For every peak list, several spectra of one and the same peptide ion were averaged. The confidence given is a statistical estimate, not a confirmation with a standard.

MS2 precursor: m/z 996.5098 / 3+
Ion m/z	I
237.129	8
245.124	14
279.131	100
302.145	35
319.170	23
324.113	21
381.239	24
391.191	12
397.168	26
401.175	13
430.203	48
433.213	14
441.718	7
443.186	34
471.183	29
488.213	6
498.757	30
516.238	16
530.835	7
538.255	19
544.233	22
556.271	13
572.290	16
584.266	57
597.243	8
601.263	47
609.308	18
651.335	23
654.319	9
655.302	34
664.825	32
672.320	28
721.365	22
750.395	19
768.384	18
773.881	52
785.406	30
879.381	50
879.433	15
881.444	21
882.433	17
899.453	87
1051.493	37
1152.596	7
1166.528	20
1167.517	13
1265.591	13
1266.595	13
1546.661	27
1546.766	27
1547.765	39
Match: QPDFLALNPFGQIPALVDGDEVLFESR - confident
Mods: none | Theoretical neutral mass: 2986.5076 Da | Bonds covered: 13 of 26 | Protein: Glutathione S-transferase 3 (GST3, P04907) | Location: 43-69 | Organism: Zea mays | Residues the ladder does not order: Q1-F4, L5-A6, P9-I13, P14-L16, G19-D20, E25-R27
Peak annotations: y3 391.191, y4 538.255, y5 651.335, y6 750.395, y7 879.433, y9 1051.493, y10 1166.528, y11 1265.591, y14 1546.766, y14 2+ 773.881, b4 488.213, b6 672.320, b7 785.406, b8 899.453, y2-NH3 245.124, b3-NH3 324.113, b4-NH3 471.183, b5-NH3 584.266, b6-H2O 654.319, b6-NH3 655.302, b7-NH3 768.384, b8-H2O 881.444, b8-NH3 882.433, int(PFG) 302.145, int(PALV) 381.239, int(PFGQ) 430.203, y10 isotope 1167.517, y11 isotope 1266.595, y14 isotope 1547.765

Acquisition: Organism of origin: Zea mays. Tandem mass spectra were obtained by CID.